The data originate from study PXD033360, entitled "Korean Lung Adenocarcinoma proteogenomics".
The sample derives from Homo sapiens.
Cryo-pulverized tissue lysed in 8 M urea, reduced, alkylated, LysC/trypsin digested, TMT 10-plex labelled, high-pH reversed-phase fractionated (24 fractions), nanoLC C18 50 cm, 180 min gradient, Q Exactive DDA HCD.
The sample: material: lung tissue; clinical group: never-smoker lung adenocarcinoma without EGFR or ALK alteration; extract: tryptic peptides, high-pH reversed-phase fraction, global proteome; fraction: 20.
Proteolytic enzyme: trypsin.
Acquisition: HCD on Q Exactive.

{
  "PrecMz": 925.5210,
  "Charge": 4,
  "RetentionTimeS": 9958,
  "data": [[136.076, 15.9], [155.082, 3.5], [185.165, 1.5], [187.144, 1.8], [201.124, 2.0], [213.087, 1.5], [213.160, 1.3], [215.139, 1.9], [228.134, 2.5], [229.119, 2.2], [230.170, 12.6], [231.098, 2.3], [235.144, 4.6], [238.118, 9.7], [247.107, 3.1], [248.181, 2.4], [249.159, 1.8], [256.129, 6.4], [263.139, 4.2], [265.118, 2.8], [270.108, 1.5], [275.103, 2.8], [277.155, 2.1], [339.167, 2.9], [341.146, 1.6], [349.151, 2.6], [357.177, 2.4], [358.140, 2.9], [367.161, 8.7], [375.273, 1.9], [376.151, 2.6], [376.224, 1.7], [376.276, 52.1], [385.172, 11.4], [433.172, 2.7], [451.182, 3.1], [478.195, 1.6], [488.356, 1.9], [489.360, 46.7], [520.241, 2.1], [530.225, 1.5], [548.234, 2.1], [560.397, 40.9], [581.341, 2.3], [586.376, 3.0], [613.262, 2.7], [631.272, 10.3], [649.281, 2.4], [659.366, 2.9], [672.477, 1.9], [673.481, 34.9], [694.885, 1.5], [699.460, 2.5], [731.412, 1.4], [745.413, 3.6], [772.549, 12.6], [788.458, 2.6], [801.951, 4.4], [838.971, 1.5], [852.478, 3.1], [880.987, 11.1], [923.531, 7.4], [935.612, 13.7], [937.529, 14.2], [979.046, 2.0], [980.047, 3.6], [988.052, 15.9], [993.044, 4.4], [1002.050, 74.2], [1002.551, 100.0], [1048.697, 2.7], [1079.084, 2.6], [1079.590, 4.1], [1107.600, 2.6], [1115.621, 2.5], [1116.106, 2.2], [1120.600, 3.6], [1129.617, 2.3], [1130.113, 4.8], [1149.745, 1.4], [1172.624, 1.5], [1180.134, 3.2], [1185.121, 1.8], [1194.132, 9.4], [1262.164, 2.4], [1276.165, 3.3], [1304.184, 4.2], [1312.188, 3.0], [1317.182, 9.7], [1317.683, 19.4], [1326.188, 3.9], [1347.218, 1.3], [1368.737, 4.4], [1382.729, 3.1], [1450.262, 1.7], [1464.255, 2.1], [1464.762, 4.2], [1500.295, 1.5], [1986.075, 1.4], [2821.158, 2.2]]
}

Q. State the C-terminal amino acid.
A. That is lysine (K).

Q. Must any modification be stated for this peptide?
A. Yes, this peptide carries a TMT 6/10/11-plex tag on K32.

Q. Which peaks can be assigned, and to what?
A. y1 +K(tmt) = 376.276, y2 +L = 489.360, y3 +A = 560.397, y4 +I = 673.481, y5 +V = 772.549, y6 +Y = 935.612, y7 +I = 1048.697, y8 +T = 1149.745, b2 +EV = 229.119, b5 +VPR = 581.341, b12^2 = 659.366, b13^2 +A = 694.885, b14^2 +T = 745.413, b15^2 +I = 801.951, b16^2 +T = 852.478, b17^2 +G = 880.987, b18^2 +L = 937.529, b19^2 +E = 1002.050, b21^2 +PG = 1079.084, b22^2 +T = 1129.617, b23^2 +E = 1194.132, b25^2 +YT = 1326.188, b26^2 +I = 1382.729, b27^2 +Y = 1464.255, b19-NH3 = 1986.075, b19-H2O^2 = 993.044, b22-H2O^2 = 1120.600, b23-H2O^2 = 1185.121, b25-H2O^2 = 1317.182, b25-NH3^2 = 1317.683, a2 = 201.124, int PG = 155.082, int VI-CO = 185.165, int TI-CO = 187.144, int TE-H2O = 213.087, int VI = 213.160, int TI = 215.139, int TE = 231.098, int YV-CO = 235.144, int PGT-H2O = 238.118, int YT-H2O = 247.107, int IY-CO = 249.159, int PGT = 256.129, int YV = 263.139, int YT = 265.118, int IY = 277.155, int IYV = 376.224, int EPGT = 385.172, int GTEY = 451.182, int PGTEY = 548.234, int PGTEYT = 649.281, immonium Y = 136.076, tag ion = 230.170, b19^2 M+1 = 1002.551, b21^2 M+1 = 1079.590, b22^2 M+1 = 1130.113, b27^2 M+1 = 1464.762

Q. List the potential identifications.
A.
* EVVPRPRPGVTEATITGLEPGTEYTIYVIALK(tmt): 0.99